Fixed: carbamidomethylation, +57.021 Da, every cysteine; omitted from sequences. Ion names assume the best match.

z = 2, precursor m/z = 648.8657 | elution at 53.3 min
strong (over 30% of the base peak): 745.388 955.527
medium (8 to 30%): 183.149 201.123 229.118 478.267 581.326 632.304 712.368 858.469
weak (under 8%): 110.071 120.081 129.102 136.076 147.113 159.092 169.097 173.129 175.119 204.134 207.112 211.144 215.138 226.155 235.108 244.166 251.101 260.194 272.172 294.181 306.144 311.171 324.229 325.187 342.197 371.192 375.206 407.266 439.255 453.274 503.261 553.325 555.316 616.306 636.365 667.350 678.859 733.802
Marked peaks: 147.113 y1, 244.166 y2, 375.206 y3, 503.261 y4, 632.304 y5, 745.388 y6, 858.469 y7, 955.527 y8, 478.267 y8^2, 229.118 b2, 342.197 b3, 439.255 b4, 129.102 y1-18, 226.155 y2-18, 201.123 a2, 183.149 int. LP-28, 211.144 int. LP, 324.229 int. LLP, 371.192 int. LEQ, 453.274 int. PILE, 581.326 int. PILEQ, 712.368 int. PILEQM
First choice: DLLPILEQMPK
Estimated probability: 99%
Alternatives: none
Modifications: none; Formula: C59H101N13O17S; Theoretical neutral mass: 1295.7159 Da; Error: +0.7 ppm; Share of listed intensity explained: 83%; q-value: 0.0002; Protein: Uncharacterized protein (PPAR00522_LOCUS17407, A0A7S0VAL2); Observed mass: 1295.717 Da; Order not fixed by the main ion series: D1-L2

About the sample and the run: Origin (species): Polytomella sp. SAG 198.80. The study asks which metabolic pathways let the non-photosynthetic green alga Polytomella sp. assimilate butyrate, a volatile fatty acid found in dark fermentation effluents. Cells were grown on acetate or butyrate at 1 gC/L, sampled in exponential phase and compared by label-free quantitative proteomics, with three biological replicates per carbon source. Sample details: strain: SAG 198.80; material: cells; medium: HAP medium with acetate (1 gC/L); time: exponential growth phase. Protease: trypsin. MS/MS acquired on Q Exactive HF.